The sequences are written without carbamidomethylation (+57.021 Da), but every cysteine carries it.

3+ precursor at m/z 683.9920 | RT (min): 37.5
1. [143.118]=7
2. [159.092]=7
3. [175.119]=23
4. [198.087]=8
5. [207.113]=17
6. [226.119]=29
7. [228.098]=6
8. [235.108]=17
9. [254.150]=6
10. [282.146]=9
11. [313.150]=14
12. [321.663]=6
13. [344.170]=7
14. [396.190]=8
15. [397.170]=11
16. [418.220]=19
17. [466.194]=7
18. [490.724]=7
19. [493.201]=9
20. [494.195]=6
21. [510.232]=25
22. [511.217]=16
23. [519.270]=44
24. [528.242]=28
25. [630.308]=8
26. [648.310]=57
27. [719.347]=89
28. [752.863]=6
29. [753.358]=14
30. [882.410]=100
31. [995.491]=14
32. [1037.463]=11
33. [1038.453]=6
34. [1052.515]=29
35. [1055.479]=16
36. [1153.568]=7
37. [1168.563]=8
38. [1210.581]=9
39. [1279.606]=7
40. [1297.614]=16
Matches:
* QGLDNPQSGTGLYAETGWR [99%]
Mods: none | Calculated mass: 2048.9552 Da | Backbone bonds with an ion: 12 of 18 | Species: Myxococcus xanthus | Neutral mass: 2048.954 Da
Peak identities:
1. [143.118]=7 <?>
2. [159.092]=7 <imm(W)>
3. [175.119]=23 <y1>
4. [198.087]=8 <?>
5. [207.113]=17 <internal YA-CO>
6. [226.119]=29 <internal PQ>
7. [228.098]=6 <?>
8. [235.108]=17 <internal YA>
9. [254.150]=6 <?>
10. [282.146]=9 <b3-NH3>
11. [313.150]=14 <internal PQS>
12. [321.663]=6 <?>
13. [344.170]=7 <y2-NH3>
14. [396.190]=8 <b4-H2O>
15. [397.170]=11 <b4-NH3>
16. [418.220]=19 <y3>
17. [466.194]=7 <?>
18. [490.724]=7 <?>
19. [493.201]=9 <?>
20. [494.195]=6 <?>
21. [510.232]=25 <b5-H2O>
22. [511.217]=16 <b5-NH3>
23. [519.270]=44 <y4>
24. [528.242]=28 <b5>
25. [630.308]=8 <y5-H2O>
26. [648.310]=57 <y5>
27. [719.347]=89 <y6>
28. [752.863]=6 <y14-H2O²⁺>
29. [753.358]=14 <b7>
30. [882.410]=100 <y7>
31. [995.491]=14 <y8>
32. [1037.463]=11 <b11-H2O>
33. [1038.453]=6 <b11-NH3>
34. [1052.515]=29 <y9>
35. [1055.479]=16 <b11>
36. [1153.568]=7 <y10>
37. [1168.563]=8 <b12>
38. [1210.581]=9 <y11>
39. [1279.606]=7 <y12-H2O>
40. [1297.614]=16 <y12>

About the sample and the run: Taxon: Myxococcus xanthus DK 1622. Experimental condition: strain: DK1622 derivative. Digestion protease: trypsin. The measurements were made on Q Exactive.